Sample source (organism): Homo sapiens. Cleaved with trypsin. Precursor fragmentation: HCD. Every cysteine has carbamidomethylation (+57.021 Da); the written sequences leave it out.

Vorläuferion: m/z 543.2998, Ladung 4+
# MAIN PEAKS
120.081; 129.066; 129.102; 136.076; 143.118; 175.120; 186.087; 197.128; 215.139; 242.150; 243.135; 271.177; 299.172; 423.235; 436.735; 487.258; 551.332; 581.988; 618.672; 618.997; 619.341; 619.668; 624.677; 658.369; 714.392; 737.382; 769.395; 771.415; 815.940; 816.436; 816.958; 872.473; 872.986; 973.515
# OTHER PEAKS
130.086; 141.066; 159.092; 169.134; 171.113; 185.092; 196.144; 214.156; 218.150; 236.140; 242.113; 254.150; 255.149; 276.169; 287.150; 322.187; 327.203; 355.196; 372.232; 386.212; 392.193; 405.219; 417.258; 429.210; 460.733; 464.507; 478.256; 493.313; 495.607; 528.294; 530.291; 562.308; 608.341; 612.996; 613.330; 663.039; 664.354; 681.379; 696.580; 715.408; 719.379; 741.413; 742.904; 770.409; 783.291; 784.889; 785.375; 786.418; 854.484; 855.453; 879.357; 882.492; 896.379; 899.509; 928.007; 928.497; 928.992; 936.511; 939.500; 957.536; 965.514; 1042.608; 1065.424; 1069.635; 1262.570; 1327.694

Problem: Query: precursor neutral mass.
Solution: Using (m/z − 1.00728) × 4, the mass is 2169.170 Da.

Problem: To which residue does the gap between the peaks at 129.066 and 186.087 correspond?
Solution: The peaks are 57.021 apart, matching glycine (G) with residue mass 57.021.

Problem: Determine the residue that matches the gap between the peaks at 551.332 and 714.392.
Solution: Gap: 163.060 | Match: tyrosine (Y) | Residue mass: 163.063

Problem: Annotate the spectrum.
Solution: {"y1": 175.120, "y2": 322.187, "y3": 423.235, "y4": 551.332, "y4²⁺": 276.169, "y5": 714.392, "y6": 771.415, "y6²⁺": 386.212, "y7²⁺": 436.735, "y8": 973.515, "y8²⁺": 487.258, "y12": 1327.694, "y12²⁺": 664.354, "y14²⁺": 815.940, "y15³⁺": 581.988, "y16²⁺": 936.511, "y16³⁺": 624.677, "y18³⁺": 681.379, "b2": 129.066, "b3": 186.087, "b4": 299.172, "y8-H2O²⁺": 478.256, "y16-NH3²⁺": 928.007, "a4": 271.177, "int GL-CO": 143.118, "int GL": 171.113, "int PS": 185.092, "int IT-H2O": 197.128, "int LQ-CO": 214.156, "int IT": 215.139, "int PSG": 242.113, "int LQ": 242.150, "int PSGI": 355.196, "int LFR": 417.258, "immonium F": 120.081, "immonium Y": 136.076, "y14²⁺ M+1": 816.436}

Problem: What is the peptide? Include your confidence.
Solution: GAGLQLFRPSGITTGYKTFR
P(correct): 0.99

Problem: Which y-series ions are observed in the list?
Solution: y1, y2, y3, y4, y5, y6, y7, y8, y12, y14, y15, y16 and y18.

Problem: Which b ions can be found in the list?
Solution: b2, b3 and b4.

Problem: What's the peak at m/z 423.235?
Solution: It is y3 at m/z 423.235: the last 3 residues (TFR), charge 1+.

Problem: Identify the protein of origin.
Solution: Beta-1,4-galactosyltransferase 7 (B4GALT7, Q9UBV7), residues 237 to 256.